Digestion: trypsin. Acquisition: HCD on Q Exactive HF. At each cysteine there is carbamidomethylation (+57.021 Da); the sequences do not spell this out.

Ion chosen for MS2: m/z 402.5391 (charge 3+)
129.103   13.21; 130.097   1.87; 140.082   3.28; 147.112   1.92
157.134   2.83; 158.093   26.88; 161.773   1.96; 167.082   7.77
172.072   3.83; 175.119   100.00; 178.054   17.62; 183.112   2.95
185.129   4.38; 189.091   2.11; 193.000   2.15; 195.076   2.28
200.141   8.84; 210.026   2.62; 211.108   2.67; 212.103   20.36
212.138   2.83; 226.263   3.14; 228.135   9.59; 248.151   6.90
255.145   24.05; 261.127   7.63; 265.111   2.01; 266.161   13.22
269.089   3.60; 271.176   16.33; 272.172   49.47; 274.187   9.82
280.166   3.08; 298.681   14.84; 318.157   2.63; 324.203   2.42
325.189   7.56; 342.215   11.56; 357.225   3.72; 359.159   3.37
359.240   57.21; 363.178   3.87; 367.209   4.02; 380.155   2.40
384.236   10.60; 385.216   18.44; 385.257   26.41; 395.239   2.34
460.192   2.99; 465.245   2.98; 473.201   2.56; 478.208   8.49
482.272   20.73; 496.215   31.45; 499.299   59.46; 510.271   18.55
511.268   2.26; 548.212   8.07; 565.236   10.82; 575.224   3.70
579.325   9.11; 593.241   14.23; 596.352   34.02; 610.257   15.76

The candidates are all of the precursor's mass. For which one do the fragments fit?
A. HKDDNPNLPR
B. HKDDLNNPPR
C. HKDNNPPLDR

A, namely HKDDNPNLPR. Per candidate, the matched b and y ions number 9 for A, 4 for B and 2 for C.

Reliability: 99%
Peak annotations: 175.119 y1 +R | 272.172 y2 +P | 385.257 y3 +L | 499.299 y4 +N | 596.352 y5 +P | 298.681 y5(2+) | 266.161 b2 +HK | 496.215 b4 +DD | 610.257 b5 +N | 158.093 y1-17 | 255.145 y2-17 | 482.272 y4-17 | 579.325 y5-17 | 248.151 b2-18 | 363.178 b3-18 | 478.208 b4-18 | 200.141 internal NL-28 | 212.103 internal NP | 228.135 internal NL | 325.189 internal PNL | 359.159 internal KDD | 473.201 internal KDDN